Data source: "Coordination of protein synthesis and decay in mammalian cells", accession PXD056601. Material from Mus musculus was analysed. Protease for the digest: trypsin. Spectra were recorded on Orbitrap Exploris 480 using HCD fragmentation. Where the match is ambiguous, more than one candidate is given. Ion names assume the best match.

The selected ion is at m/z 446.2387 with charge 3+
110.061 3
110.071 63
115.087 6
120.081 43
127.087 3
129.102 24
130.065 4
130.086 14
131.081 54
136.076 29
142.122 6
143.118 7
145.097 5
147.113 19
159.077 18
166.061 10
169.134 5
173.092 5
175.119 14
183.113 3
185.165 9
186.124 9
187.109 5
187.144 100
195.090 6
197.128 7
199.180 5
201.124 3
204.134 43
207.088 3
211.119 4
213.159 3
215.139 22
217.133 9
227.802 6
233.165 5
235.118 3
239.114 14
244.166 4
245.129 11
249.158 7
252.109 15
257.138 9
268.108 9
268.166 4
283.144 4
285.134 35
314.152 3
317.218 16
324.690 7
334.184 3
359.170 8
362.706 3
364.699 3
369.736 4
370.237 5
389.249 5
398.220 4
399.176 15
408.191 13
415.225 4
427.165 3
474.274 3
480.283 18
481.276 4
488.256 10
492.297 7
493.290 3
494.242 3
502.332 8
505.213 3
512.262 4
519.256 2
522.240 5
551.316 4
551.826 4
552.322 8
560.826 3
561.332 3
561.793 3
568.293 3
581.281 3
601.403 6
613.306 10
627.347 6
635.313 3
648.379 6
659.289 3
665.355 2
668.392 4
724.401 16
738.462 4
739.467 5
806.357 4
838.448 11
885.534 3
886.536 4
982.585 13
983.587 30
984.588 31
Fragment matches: 187.144: a_2, 110.071: imm(H), 204.134: y_2, 120.081: imm(F), 285.134: int. FH, 136.076: imm(Y), 129.102: y_1-H2O, 215.139: b_2, 147.113: y_1, 480.283: y_4, 724.401: y_6, 317.218: y_3, 252.109: int. HN, 399.176: int. FHN, 130.086: y_1-NH3, 408.191: int. PFY, 838.448: y_7, 245.129: int. PF, 613.306: b_5, 488.256: y_8^2+, 217.133: int. PF-CO, 257.138: int. FH-CO, 186.124: y_2-H2O, 359.170: int. NPF, 197.128: b_2-H2O, 627.347: y_5, 187.109: y_2-NH3, 512.262: int. LFHN, 398.220: int. LFH, 362.706: y_6^2+, 561.793: y_9^2+
Proposed peptides: {"TLFHNPFYIGK": "confident"}
Modifications: none; Matched intensity: 57%; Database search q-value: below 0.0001; Protein: Myotubularin-related protein 10 (Mtmr10, Q7TPM9); Position in protein: 546-556; Precursor neutral mass: 1335.694 Da
Likely co-fragmented peptide: SAATLITHPFHVITLR (4+), giving 159.077: b_2, 175.119: y_1, 389.249: y_3, 502.332: y_4, 601.403: y_5, 738.462: y_6, 885.534: y_7, 982.585: y_8